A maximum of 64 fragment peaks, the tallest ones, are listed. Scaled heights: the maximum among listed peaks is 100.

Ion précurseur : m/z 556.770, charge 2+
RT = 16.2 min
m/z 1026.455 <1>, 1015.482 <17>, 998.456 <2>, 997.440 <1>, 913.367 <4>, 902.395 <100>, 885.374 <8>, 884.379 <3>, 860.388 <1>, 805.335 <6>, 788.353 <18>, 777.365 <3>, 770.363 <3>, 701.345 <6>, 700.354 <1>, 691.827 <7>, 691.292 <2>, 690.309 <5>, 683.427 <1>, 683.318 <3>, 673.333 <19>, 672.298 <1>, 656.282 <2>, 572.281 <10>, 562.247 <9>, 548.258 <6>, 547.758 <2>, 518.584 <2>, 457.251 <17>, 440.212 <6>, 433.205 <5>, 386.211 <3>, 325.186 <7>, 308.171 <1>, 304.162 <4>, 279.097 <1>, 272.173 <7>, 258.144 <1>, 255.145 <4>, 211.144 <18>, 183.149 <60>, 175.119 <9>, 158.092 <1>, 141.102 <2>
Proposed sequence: PINDTDANPR 0.99
Modifications: none
Elemental formula: C45H73N15O18
Calculated mass: 1111.5258 Da
Backbone bonds with an ion: 9 of 9
Measured neutral mass: 1111.525 Da
Order not shown by the fragments: none
Ions assigned: y1-NH3 = 158.092, y1 = 175.119, a2 = 183.149, b2 = 211.144, y2-NH3 = 255.145, y2 = 272.173, b3 = 325.186, y3 = 386.211, b4 = 440.212, y4 = 457.251, p-H2O(2+) = 547.758, p-NH3(2+) = 548.258, y5 = 572.281, b6 = 656.282, y6 = 673.333, y7 = 788.353, y8-H2O = 884.379, y8-NH3 = 885.374, y8 = 902.395, y9-NH3 = 998.456, y9 = 1015.482

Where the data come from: Species of origin: Homo sapiens. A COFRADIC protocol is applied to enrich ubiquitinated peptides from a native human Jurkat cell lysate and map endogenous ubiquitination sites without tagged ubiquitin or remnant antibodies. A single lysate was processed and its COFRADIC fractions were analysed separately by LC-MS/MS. Conditions of this sample: run type: fraction series; strain: Jurkat; material: cell lysate; extract: ubiquitinated peptides (COFRADIC enrichment); method: Q Exactive. Fragmentation used: HCD.